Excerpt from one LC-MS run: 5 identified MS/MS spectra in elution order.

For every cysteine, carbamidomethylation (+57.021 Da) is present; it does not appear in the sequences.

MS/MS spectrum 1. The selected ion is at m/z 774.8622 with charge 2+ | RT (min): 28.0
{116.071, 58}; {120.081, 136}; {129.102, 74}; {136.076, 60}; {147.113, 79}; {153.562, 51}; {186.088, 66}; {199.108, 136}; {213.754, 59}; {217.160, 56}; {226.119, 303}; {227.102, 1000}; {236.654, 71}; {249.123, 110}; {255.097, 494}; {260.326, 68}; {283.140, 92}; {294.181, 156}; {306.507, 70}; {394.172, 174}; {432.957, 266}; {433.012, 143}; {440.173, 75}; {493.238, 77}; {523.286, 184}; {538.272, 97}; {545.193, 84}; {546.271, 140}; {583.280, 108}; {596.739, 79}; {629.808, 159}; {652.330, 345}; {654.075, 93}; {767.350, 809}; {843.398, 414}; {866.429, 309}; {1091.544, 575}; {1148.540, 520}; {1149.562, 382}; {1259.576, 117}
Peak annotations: 116.071 is a1 | 120.081 is immonium F | 129.102 is y1-H2O | 147.113 is y1 | 186.088 is QG internal | 226.119 is PQ internal | 255.097 is b2-H2O | 283.140 is QGP internal | 294.181 is y2 | 440.173 is b4-H2O | 523.286 is y4 | 546.271 is y9 2+ | 629.808 is y11-H2O 2+ | 652.330 is y5 | 767.350 is y6 | 866.429 is y7 | 1091.544 is y9 | 1148.540 is y10 | 1259.576 is y11-NH3
Candidates:
* (+42.01)-TEQGPQVDETQFK, probability 0.99

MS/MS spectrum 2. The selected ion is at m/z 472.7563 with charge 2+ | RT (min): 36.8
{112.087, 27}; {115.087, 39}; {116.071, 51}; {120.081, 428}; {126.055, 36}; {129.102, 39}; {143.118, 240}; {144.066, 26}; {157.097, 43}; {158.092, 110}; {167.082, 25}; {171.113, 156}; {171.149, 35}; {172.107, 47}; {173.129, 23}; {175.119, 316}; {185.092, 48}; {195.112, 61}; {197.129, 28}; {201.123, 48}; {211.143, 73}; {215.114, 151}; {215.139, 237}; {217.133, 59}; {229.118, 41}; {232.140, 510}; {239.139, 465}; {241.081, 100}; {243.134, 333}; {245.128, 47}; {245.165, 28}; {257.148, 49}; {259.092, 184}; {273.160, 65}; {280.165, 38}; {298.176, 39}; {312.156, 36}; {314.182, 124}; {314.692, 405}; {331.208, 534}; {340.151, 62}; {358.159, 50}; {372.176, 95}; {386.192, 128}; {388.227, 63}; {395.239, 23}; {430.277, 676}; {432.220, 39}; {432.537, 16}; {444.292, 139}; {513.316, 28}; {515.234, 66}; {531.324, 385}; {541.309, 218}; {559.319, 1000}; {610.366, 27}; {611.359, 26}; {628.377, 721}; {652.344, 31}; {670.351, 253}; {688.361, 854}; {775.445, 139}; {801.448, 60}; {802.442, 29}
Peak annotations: 112.087 is immonium R-NH3 | 116.071 is a1 | 129.102 is VG-CO internal | 144.066 is b1 | 157.097 is VG internal | 158.092 is y1-NH3 | 175.119 is y1 | 201.123 is EV-CO internal | 215.114 is y2-NH3 | 215.139 is IE-CO internal | 229.118 is EV internal | 232.140 is y2 | 239.139 is b2-H2O | 241.081 is EE-H2O internal | 243.134 is IE internal | 257.148 is b2 | 259.092 is EE internal | 280.165 is y5 2+ | 314.182 is y3-NH3 | 331.208 is y3 | 340.151 is EEV-H2O internal | 358.159 is EEV internal | 372.176 is IEE internal | 386.192 is b3 | 430.277 is y4 | 515.234 is b4 | 541.309 is y5-H2O | 559.319 is y5 | 670.351 is y6-H2O | 688.361 is y6 | 801.448 is y7
Candidates:
* (+42.01)-TIEEVVGR, probability 0.99

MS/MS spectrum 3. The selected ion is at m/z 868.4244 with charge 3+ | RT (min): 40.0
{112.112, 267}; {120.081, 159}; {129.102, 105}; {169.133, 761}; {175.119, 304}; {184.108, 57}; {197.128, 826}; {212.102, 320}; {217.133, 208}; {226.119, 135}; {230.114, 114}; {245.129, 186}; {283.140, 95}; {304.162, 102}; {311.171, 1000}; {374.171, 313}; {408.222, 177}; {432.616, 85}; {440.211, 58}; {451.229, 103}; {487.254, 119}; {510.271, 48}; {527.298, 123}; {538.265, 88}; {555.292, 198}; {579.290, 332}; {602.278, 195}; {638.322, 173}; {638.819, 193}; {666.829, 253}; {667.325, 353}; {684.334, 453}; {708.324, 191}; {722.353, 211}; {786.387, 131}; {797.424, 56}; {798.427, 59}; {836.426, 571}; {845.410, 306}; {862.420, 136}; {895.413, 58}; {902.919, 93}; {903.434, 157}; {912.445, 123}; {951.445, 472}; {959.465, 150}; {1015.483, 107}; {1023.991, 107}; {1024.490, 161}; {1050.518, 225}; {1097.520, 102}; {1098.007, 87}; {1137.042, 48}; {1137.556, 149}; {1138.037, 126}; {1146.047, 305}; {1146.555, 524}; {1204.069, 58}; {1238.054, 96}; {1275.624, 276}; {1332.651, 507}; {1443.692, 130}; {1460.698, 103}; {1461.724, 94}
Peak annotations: 120.081 is immonium F | 175.119 is y1 | 184.108 is NP-CO internal | 212.102 is NP internal | 217.133 is PF-CO internal | 226.119 is y3 2+ | 230.114 is TQ internal | 245.129 is PF internal | 283.140 is QGP internal | 304.162 is y2 | 374.171 is PFE internal | 440.211 is PQVD internal | 451.229 is y3 | 487.254 is PFEL internal | 579.290 is y4 | 602.278 is PFELD internal | 638.322 is y10 2+ | 638.819 is y10 2+ isotope | 666.829 is y11 2+ | 667.325 is y11 2+ isotope | 708.324 is y5 | 722.353 is y12-NH3 2+ | 786.387 is y13-NH3 2+ | 836.426 is y6 | 845.410 is y14 2+ | 862.420 is parent-H2O 3+ | 902.919 is y15 2+ | 951.445 is y7 | 959.465 is y16 2+ | 1015.483 is b9 | 1023.991 is y17 2+ | 1024.490 is y17 2+ isotope | 1050.518 is y8 | 1097.520 is y18 2+ | 1137.042 is y19-H2O 2+ | 1146.047 is y19 2+ | 1146.555 is y19 2+ isotope | 1275.624 is y10 | 1332.651 is y11 | 1443.692 is y12-NH3 | 1460.698 is y12
Candidates:
* (+42.01)-VGNPFELDTQQGPQVDKEQFER, probability 0.90

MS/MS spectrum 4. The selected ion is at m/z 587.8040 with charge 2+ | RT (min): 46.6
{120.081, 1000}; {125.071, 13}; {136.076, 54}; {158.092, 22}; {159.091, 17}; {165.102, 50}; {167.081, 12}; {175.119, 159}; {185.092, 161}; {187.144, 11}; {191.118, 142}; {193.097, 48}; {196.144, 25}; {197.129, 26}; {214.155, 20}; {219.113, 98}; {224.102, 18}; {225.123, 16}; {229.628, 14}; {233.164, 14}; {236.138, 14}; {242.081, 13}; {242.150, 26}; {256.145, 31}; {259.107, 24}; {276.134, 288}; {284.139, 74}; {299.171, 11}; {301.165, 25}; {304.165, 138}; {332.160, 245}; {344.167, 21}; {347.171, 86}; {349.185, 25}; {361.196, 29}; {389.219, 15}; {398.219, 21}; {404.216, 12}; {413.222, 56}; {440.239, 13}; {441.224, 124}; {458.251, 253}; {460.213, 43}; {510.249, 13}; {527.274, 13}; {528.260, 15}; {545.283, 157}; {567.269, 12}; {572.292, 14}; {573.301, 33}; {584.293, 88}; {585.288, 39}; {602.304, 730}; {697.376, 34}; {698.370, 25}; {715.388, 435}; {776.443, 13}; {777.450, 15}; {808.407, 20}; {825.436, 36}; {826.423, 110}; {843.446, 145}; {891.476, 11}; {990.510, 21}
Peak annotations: 120.081 is immonium F | 158.092 is y1-NH3 | 159.091 is immonium W | 167.081 is b2-H2O | 175.119 is y1 | 185.092 is b2 | 191.118 is AF-CO internal | 214.155 is QL-CO internal | 219.113 is AF internal | 242.150 is QL internal | 256.145 is PW-CO internal | 276.134 is FQ internal | 284.139 is PW internal | 299.171 is QLG internal | 304.165 is a3 | 332.160 is b3 | 347.171 is AFQ internal | 361.196 is y2 | 389.219 is FQL internal | 413.222 is y7-H2O 2+ | 440.239 is y3-H2O | 441.224 is y3-NH3 | 458.251 is y3 | 527.274 is y4-H2O | 528.260 is y4-NH3 | 545.283 is y4 | 573.301 is b5 | 584.293 is y5-H2O | 602.304 is y5 | 697.376 is y6-H2O | 715.388 is y6 | 825.436 is y7-H2O | 826.423 is y7-NH3 | 843.446 is y7 | 990.510 is y8
Candidates:
* (+42.01)-AAFQLGSPWR, probability 0.99

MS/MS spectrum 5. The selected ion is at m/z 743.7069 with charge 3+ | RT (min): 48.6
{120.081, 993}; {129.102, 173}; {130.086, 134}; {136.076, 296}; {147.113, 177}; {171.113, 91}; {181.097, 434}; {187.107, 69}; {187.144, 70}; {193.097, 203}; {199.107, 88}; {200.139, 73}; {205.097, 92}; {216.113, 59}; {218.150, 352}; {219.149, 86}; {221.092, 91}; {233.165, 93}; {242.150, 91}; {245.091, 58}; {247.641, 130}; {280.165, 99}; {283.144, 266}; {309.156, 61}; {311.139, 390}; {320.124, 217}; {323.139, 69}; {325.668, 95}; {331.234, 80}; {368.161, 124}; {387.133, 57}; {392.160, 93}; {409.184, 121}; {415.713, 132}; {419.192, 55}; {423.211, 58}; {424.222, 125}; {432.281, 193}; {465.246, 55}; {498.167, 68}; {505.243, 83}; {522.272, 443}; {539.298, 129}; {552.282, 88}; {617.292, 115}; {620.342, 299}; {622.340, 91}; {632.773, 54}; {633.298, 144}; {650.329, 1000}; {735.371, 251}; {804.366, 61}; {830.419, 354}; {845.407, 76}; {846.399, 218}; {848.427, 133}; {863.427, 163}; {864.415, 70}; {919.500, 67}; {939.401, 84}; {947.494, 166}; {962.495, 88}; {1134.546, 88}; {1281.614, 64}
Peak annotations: 120.081 is immonium F | 129.102 is y1-H2O | 130.086 is y1-NH3 | 136.076 is immonium Y | 147.113 is y1 | 200.139 is y2-H2O | 218.150 is y2 | 245.091 is b2-H2O | 320.124 is FGD internal | 331.234 is y3 | 392.160 is b3-H2O | 419.192 is VFGD internal | 423.211 is y8-H2O 2+ | 424.222 is YFI internal | 432.281 is y4 | 505.243 is b4-H2O | 552.282 is YFIQ internal | 617.292 is PTVFGD internal | 620.342 is y6 | 633.298 is b5-H2O | 735.371 is y7 | 846.399 is y8-NH3 | 863.427 is y8 | 962.495 is y9 | 1134.546 is y11 | 1281.614 is y12
Candidates:
* (+42.01)-GYFIQPTVFGDVQDGMTIAK, probability 0.90

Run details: Derived from Homo sapiens. The protease here was trypsin. Fragmentation mode: HCD.